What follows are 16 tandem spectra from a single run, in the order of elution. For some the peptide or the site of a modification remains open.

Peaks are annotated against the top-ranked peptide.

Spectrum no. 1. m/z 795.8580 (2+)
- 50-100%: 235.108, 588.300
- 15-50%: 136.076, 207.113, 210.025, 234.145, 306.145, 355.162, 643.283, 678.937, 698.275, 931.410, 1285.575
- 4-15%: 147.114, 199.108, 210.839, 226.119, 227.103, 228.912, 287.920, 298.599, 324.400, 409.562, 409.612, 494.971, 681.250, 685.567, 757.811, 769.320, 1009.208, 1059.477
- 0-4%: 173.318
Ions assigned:
  147.114 y1
  234.145 y2
  588.300 y5
  931.410 y8
  1059.477 y9
  1285.575 y11
  643.283 y11++
  235.108 b2
  306.145 b3
  207.113 a2
  199.108 PE-CO internal
  226.119 PQ internal
  227.103 PE internal
  355.162 PEQ internal
  698.275 PEQNND internal
  136.076 Imm-Y
Candidate: YAAPEQNNDPQQ(+0.98)SK
Confidence: toss-up, 55%
Could also be: YAAPEQNNDPQ(+0.98)QSK (toss-up, 40%)

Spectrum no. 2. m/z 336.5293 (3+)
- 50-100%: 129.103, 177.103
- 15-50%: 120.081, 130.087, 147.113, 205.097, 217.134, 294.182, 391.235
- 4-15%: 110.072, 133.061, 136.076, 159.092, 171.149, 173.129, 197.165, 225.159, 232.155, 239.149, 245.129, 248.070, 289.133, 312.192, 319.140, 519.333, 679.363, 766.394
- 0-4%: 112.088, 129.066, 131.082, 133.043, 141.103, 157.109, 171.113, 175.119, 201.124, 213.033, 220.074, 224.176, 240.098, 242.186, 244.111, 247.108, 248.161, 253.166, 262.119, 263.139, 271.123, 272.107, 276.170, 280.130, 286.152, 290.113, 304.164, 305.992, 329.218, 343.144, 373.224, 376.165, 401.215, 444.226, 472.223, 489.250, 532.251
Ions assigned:
  147.113 y1
  294.182 y2
  391.235 y3
  519.333 y4
  679.363 y5
  766.394 y6
  242.186 b2
  329.218 b3
  489.250 b4
  245.129 b4++
  129.103 y1-H2O
  130.087 y1-NH3
  276.170 y2-H2O
  373.224 y3-H2O
  224.176 b2-H2O
  225.159 b2-NH3
  312.192 b3-NH3
  472.223 b4-NH3
  376.165 SC(+57.02)K internal
  120.081 Imm-F
  133.043 Imm-C(cam)
Candidate: KLSC(+57.02)KPFK
Confidence: near certain, 99%
Could also be: -
Monoisotopic mass: 1006.5634 Da; Error: +2.7 ppm

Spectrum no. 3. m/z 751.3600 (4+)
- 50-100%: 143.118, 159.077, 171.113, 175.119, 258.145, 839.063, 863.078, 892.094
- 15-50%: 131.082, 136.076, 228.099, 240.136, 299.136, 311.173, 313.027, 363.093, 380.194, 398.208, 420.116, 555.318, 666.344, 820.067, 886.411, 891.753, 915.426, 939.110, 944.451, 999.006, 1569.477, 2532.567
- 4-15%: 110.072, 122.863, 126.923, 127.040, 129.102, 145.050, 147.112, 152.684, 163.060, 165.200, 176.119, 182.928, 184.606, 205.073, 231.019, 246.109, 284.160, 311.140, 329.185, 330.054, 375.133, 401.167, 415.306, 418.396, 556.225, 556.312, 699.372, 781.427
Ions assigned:
  175.119 y1
  555.318 y4
  999.006 y17++
  666.344 y17+++
  699.372 y18+++
  820.067 y21+++
  839.063 y22+++
  891.753 y24+++
  915.426 y25+++
  944.451 y26+++
  171.113 b2
  258.145 b3
  329.185 b4
  240.136 b3-H2O
  311.173 b4-H2O
  398.208 b5-H2O
  143.118 a2
  131.082 AS-CO internal
  159.077 AS internal
  228.099 SAS-H2O internal
  246.109 SAS internal
  284.160 VPS internal
  375.133 C(+57.02)DV internal
  110.072 Imm-H
  892.094 y24+++ isotope
Candidate: VASASAGSC(+57.02)DVPSPFNHRPGSHLDSHRR as its M+1 isotope
Confidence: very likely, 85%
Could also be: VASASAGSC(+57.02)DVPSPFN(+0.98)HRPGSHLDSHRR (long shot, 5%)
Monoisotopic mass: 3000.4121 Da

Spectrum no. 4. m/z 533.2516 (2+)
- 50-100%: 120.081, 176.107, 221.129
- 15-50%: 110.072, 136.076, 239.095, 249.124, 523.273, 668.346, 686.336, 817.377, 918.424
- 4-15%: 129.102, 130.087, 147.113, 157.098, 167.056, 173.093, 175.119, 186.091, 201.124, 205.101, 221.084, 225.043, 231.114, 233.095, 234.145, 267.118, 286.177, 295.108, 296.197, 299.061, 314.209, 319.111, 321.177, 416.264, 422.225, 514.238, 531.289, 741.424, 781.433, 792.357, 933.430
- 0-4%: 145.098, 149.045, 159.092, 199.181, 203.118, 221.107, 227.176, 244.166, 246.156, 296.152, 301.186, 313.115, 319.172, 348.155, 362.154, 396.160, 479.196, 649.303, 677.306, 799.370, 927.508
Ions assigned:
  147.113 y1
  234.145 y2
  321.177 y3
  422.225 y4
  523.273 y5
  686.336 y6
  817.377 y7
  918.424 y8
  249.124 b2
  129.102 y1-H2O
  130.087 y1-NH3
  799.370 y7-H2O
  231.114 b2-H2O
  362.154 b3-H2O
  221.129 a2
  205.101 TM-CO internal
  233.095 TM internal
  396.160 TMY internal
  120.081 Imm-F
  136.076 Imm-Y
Candidate: FTMYTTSSK
Confidence: near certain, 99%
Could also be: -
Monoisotopic mass: 1064.4848 Da; Error: +3.6 ppm

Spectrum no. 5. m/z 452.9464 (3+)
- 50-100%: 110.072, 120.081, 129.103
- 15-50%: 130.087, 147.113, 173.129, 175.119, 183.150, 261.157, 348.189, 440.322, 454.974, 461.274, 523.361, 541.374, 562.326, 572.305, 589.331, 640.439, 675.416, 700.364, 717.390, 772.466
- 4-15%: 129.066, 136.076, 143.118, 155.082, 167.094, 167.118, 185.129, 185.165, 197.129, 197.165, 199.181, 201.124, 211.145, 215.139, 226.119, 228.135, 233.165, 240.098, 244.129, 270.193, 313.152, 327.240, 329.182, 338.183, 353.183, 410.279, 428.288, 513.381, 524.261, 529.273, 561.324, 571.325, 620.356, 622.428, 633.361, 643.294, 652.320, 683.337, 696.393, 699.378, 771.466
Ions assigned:
  147.113 y1
  261.157 y2
  348.189 y3
  461.274 y4
  589.331 y5
  717.390 y6
  327.240 b3
  440.322 b4
  541.374 b5
  640.439 b6
  129.103 y1-H2O
  130.087 y1-NH3
  244.129 y2-NH3
  571.325 y5-H2O
  572.305 y5-NH3
  699.378 y6-H2O
  700.364 y6-NH3
  211.145 b2-NH3
  523.361 b5-H2O
  622.428 b6-H2O
  513.381 a5
  329.182 TVQ internal
Candidate: KVVITVQQLSNK
Confidence: near certain, 99%
Could also be: -
Monoisotopic mass: 1355.8136 Da; Error: +2.7 ppm

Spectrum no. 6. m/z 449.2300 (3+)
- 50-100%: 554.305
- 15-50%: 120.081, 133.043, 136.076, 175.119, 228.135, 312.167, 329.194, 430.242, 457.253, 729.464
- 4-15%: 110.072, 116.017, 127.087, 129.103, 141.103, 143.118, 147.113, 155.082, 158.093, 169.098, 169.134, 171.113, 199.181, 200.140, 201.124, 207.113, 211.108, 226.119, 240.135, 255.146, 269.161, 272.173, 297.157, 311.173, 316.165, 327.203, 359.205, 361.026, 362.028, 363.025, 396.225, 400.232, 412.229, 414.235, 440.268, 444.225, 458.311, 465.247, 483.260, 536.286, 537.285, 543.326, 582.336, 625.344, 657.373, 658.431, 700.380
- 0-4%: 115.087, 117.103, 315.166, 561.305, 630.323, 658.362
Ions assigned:
  175.119 y1
  329.194 y3
  400.232 y4
  457.253 y5
  554.305 y6
  625.344 y7
  228.135 b2
  327.203 b3
  414.235 b4
  561.305 b5
  158.093 y1-NH3
  312.167 y3-NH3
  211.108 b2-NH3
  396.225 b4-H2O
  200.140 a2
  127.087 PG-CO internal
  141.103 AP-CO internal
  155.082 PG internal
  169.098 AP internal
  226.119 APG internal
  297.157 APGA internal
  315.166 QVS internal
  120.081 Imm-F
  133.043 Imm-C(cam)
Candidate: VQVSFC(+57.02)APGAPGR
Confidence: near certain, 98%
Could also be: -
Monoisotopic mass: 1344.6609 Da; Error: +5.4 ppm

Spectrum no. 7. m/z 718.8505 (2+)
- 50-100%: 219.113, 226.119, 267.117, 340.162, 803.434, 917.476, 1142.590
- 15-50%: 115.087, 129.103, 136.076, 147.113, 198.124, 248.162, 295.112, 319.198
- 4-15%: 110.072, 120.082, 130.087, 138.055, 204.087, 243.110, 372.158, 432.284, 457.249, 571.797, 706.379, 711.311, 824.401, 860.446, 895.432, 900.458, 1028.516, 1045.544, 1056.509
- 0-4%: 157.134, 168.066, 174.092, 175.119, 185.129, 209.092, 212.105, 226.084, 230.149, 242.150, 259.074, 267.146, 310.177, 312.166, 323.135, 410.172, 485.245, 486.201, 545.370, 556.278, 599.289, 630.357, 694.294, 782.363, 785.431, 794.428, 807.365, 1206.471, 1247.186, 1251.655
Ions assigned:
  147.113 y1
  248.162 y2
  319.198 y3
  432.284 y4
  545.370 y5
  917.476 y8
  1045.544 y9
  1142.590 y10
  571.797 y10++
  295.112 b2
  129.103 y1-H2O
  130.087 y1-NH3
  230.149 y2-H2O
  785.431 y7-NH3
  900.458 y8-NH3
  1028.516 y9-NH3
  267.117 a2
  157.134 IA-CO internal
  185.129 IA internal
  198.124 PQ-CO internal
  226.119 PQ internal
  486.201 N(+0.98)PC(+57.02)I internal
  711.311 PQN(+0.98)PC(+57.02)I internal
  136.076 Imm-Y
Candidate: YMPQN(+0.98)PC(+57.02)IIATK
Confidence: near certain, 99%
Could also be: -
Monoisotopic mass: 1435.6840 Da; Error: +1.7 ppm

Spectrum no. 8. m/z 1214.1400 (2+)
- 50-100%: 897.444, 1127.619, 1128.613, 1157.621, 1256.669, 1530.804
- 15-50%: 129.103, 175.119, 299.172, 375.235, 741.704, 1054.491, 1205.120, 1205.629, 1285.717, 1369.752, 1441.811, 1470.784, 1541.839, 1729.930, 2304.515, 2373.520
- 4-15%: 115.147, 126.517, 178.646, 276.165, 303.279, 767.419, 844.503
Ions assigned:
  175.119 y1
  276.165 y2
  375.235 y3
  1127.619 y10
  1256.669 y11
  1369.752 y12
  1470.784 y13
  1541.839 y14
  1729.930 y16
  299.172 b3
  767.419 b8-H2O
  1205.120 prec-H2O++
  1205.629 prec-NH3++
  1128.613 y10 isotope
Candidate: GLQLGQTSTATIQ(+0.98)PSQQAQIVTR
Confidence: toss-up, 45%
Could also be: GLQLGQTSTATIQPSQ(+0.98)QAQIVTR (long shot, 15%); GLQLGQTSTATIQPSQQAQ(+0.98)IVTR (long shot, 15%); GLQLGQTSTATIQPSQQ(+0.98)AQIVTR (long shot, 15%)

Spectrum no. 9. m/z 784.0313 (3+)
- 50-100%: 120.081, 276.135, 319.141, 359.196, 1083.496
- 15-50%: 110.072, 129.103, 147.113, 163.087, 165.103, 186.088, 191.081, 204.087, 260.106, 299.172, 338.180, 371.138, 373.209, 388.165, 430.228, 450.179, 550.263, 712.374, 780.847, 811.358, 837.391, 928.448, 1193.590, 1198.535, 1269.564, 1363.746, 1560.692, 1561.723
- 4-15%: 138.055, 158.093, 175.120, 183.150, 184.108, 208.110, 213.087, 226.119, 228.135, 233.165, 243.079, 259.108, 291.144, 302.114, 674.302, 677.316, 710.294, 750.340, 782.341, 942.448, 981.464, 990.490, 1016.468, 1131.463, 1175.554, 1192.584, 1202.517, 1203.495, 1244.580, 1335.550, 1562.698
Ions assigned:
  147.113 y1
  359.196 y3
  430.228 y4
  674.302 y6
  811.358 y7
  981.464 y9
  1560.692 y14
  780.847 y14++
  837.391 y15++
  1016.468 y18++
  191.081 b1
  319.141 b2
  450.179 b3
  677.316 b5
  129.103 y1-H2O
  942.448 y17-NH3++
  302.114 b2-NH3
  163.087 a1
  291.144 a2
  213.087 PD internal
  226.119 PQ internal
  228.135 QV internal
  260.106 QM internal
  388.165 QMQ internal
  110.072 Imm-H
  120.081 Imm-F
Candidate: (+43.01)-FQMQVLPQC(+57.02)GHAVHEDAPDK
Confidence: near certain, 99%
Could also be: -
Monoisotopic mass: 2349.0630 Da; Error: +3.8 ppm

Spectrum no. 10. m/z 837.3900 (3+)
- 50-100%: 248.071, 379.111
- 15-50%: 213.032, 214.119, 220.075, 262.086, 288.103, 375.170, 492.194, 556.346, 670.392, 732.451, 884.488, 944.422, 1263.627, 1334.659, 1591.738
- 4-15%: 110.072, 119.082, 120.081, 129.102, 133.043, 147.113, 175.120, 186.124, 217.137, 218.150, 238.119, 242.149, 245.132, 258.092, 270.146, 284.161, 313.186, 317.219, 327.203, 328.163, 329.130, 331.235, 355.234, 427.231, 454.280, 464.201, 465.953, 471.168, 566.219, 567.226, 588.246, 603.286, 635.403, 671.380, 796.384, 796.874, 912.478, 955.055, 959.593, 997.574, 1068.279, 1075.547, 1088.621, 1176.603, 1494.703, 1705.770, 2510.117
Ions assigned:
  147.113 y1
  218.150 y2
  317.219 y3
  454.280 y4
  912.478 y8
  1075.547 y9
  1176.603 y10
  1263.627 y11
  1334.659 y12
  1494.703 y13
  1591.738 y14
  796.384 y14++
  1705.770 y15
  248.071 b2
  379.111 b3
  492.194 b4
  129.102 y1-H2O
  220.075 a2
  464.201 a4
  186.124 VN-CO internal
  214.119 VN internal
  217.137 MI-CO internal
  245.132 MI internal
  258.092 PC(+57.02) internal
  313.186 VNV internal
  327.203 IVN internal
  328.163 NVN internal
  329.130 PC(+57.02)A internal
  427.231 VNVN internal
  110.072 Imm-H
  133.043 Imm-C(cam)
Candidate: SC(+57.02)MIVNVNPC(+57.02)ASTYDETLHVAK as its M+1 isotope
Confidence: very likely, 85%
Could also be: -
Monoisotopic mass: 2508.1447 Da

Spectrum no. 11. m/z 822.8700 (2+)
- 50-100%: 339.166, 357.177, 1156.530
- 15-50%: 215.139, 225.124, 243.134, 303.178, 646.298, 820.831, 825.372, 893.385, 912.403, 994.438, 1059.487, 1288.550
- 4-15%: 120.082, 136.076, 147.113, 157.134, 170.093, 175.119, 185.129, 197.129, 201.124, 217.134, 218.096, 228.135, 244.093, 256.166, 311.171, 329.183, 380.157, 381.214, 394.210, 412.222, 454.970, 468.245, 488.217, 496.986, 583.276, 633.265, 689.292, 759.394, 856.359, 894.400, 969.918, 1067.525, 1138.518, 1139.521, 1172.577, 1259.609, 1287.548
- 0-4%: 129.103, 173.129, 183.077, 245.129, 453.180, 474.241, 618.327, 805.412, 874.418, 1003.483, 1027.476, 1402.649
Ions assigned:
  147.113 y1
  381.214 y3
  468.245 y4
  583.276 y5
  825.372 y8
  912.403 y9
  1059.487 y10
  1156.530 y11
  243.134 b2
  357.177 b3
  488.217 b4
  129.103 y1-H2O
  894.400 y9-H2O
  1138.518 y11-H2O
  225.124 b2-H2O
  339.166 b3-H2O
  215.139 a2
  329.183 a3
  217.134 PF-CO internal
  228.135 LN internal
  244.093 QD internal
  245.129 PF internal
  120.082 Imm-F
  1139.521 y11-H2O isotope
Candidate: ELNMPFSGGQDSFSK as its M+1 isotope
Confidence: very likely, 90%
Could also be: -
Monoisotopic mass: 1642.7297 Da

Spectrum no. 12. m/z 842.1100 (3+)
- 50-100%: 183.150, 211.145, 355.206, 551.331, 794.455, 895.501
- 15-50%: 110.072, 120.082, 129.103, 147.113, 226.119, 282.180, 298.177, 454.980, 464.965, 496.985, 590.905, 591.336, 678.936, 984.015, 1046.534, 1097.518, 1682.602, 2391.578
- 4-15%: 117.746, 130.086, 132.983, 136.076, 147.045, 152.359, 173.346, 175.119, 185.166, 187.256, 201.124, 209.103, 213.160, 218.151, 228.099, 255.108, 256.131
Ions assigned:
  147.113 y1
  218.151 y2
  355.206 y3
  551.331 y5
  794.455 y8
  895.501 y9
  211.145 b2
  298.177 b3
  129.103 y1-H2O
  130.086 y1-NH3
  201.124 y2-NH3
  183.150 a2
  209.103 HA internal
  110.072 Imm-H
  136.076 Imm-Y
Candidate: LPSGQYLQ(+0.98)REEVDLTGSVPVHAK
Confidence: toss-up, 40%
Could also be: LPSGQ(+0.98)YLQREEVDLTGSVPVHAK (long shot, 35%); LPSGQYLQREEVDLTGSVPVHAK as its M+1 isotope (long shot, 15%)

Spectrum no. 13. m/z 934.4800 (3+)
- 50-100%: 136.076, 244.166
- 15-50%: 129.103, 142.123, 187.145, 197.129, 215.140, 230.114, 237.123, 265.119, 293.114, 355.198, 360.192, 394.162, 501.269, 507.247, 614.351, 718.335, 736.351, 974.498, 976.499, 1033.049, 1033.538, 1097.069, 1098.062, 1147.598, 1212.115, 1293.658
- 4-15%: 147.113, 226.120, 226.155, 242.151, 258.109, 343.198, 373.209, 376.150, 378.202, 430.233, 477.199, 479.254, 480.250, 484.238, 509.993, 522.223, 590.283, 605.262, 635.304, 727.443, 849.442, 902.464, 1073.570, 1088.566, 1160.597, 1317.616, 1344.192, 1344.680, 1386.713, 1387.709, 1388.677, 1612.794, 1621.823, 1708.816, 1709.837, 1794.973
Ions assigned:
  147.113 y1
  244.166 y2
  373.209 y3
  501.269 y4
  614.351 y5
  727.443 y6
  974.498 y8
  1073.570 y9
  1160.597 y10
  1386.713 y12
  976.499 y17++
  1033.049 y18++
  1097.069 y19++
  1147.598 y20++
  1212.115 y21++
  1293.658 y22++
  1344.192 y23++
  215.140 b2
  378.202 b3
  507.247 b4
  736.351 b6
  849.442 b7
  1033.538 b9
  129.103 y1-H2O
  226.155 y2-H2O
  355.198 y3-H2O
  484.238 y4-NH3
  1088.566 y19-NH3++
  197.129 b2-H2O
  360.192 b3-H2O
  590.283 b5-H2O
  718.335 b6-H2O
  1709.837 b15-H2O
  187.145 a2
  479.254 a4
  226.120 PQ internal
  230.114 TQ internal
  237.123 TY-CO internal
  242.151 QI internal
  258.109 QE internal
  265.119 TY internal
  293.114 YE internal
  343.198 TQI internal
  376.150 TYE-H2O internal
  394.162 TYE internal
  430.233 TQIS internal
  522.223 YETQ internal
  136.076 Imm-Y
  1387.709 y12 isotope
Candidate: ITYETQISPRPQPESVSC(+57.02)ILQEPK as its M+1 isotope
Confidence: very likely, 90%
Could also be: -
Monoisotopic mass: 2799.4113 Da

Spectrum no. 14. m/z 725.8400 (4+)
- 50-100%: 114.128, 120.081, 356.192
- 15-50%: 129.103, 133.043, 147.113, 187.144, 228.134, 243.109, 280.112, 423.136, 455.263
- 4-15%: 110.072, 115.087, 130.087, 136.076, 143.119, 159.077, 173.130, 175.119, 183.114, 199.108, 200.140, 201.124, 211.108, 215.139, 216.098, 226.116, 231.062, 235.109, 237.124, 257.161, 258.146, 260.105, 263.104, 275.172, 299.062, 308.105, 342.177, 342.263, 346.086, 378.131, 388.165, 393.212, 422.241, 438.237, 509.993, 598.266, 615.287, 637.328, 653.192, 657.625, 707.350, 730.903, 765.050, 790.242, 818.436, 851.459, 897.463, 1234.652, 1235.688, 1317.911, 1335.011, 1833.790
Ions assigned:
  147.113 y1
  275.172 y2
  422.241 y3
  637.328 y5
  851.459 y7
  1235.688 y10
  818.436 y14++
  897.463 y16++
  228.134 b2
  356.192 b3
  455.263 b4
  615.287 b5
  129.103 y1-H2O
  130.087 y1-NH3
  257.161 y2-H2O
  258.146 y2-NH3
  211.108 b2-NH3
  438.237 b4-NH3
  598.266 b5-NH3
  200.140 a2
  159.077 GT internal
  173.130 LS-CO internal
  183.114 LS-H2O internal
  187.144 LT-CO internal
  201.124 LS internal
  215.139 LT internal
  216.098 SQ internal
  231.062 DD internal
  235.109 FD-CO internal
  243.109 NQ internal
  260.105 VC(+57.02) internal
  263.104 FD internal
  280.112 C(+57.02)F-CO internal
  308.105 C(+57.02)F internal
  342.177 NQV internal
  346.086 DDD internal
  378.131 FDD internal
  388.165 QVC(+57.02) internal
  423.136 C(+57.02)FD internal
  120.081 Imm-F
  133.043 Imm-C(cam)
Candidate: LNQVC(+57.02)FDDDGTSSPQ(+0.98)DRLTLSQFQK
Confidence: very likely, 90%
Could also be: LNQVC(+57.02)FDDDGTSSPQDRLTLSQFQK as its M+1 isotope (long shot, 5%)
Monoisotopic mass: 2899.3294 Da; Error: +0.5 ppm

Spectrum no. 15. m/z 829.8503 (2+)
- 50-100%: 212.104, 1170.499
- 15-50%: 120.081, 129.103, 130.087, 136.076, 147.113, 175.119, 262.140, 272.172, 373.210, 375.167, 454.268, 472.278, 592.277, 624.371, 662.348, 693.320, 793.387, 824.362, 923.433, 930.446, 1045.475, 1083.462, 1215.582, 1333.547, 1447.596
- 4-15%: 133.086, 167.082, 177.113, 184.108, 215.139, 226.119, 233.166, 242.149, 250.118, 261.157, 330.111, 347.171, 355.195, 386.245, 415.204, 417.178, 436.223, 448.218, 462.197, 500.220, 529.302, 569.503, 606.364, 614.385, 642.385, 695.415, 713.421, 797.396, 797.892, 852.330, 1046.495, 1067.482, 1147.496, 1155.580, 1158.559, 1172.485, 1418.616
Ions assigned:
  147.113 y1
  262.140 y2
  448.218 y3
  592.277 y5
  693.320 y6
  824.362 y7
  923.433 y8
  1083.462 y9
  1170.499 y10
  1333.547 y11
  1447.596 y12
  212.104 b2
  129.103 y1-H2O
  130.087 y1-NH3
  184.108 a2
  375.167 PNY internal
  462.197 PNYS internal
  136.076 Imm-Y
Candidate: (+43.01)-APNYSC(+57.02)VMTGSWDK
Confidence: near certain, 99%
Could also be: -
Monoisotopic mass: 1657.6865 Da; Error: -0.3 ppm

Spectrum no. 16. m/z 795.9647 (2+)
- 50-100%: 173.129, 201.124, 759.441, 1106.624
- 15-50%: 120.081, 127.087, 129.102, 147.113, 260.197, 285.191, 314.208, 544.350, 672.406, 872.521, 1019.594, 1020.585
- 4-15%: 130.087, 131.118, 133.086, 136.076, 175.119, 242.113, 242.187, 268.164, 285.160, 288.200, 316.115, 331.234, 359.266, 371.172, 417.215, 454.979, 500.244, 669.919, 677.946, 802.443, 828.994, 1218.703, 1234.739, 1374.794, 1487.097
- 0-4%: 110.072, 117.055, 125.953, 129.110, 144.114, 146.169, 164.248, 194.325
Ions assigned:
  147.113 y1
  260.197 y2
  359.266 y3
  544.350 y5
  672.406 y6
  759.441 y7
  872.521 y8
  1019.594 y9
  1106.624 y10
  201.124 b2
  314.208 b3
  129.102 y1-H2O
  130.087 y1-NH3
  242.187 y2-H2O
  173.129 a2
  285.191 LK(+43.01) internal
  120.081 Imm-F
Candidate: TVLK(+43.01)SFLSQGQVLK
Confidence: likely, 70%
Could also be: (+43.01)-TVLKSFLSQGQVLK (long shot, 30%)

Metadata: Sample origin: Homo sapiens. Digested with trypsin. Fragmented by HCD.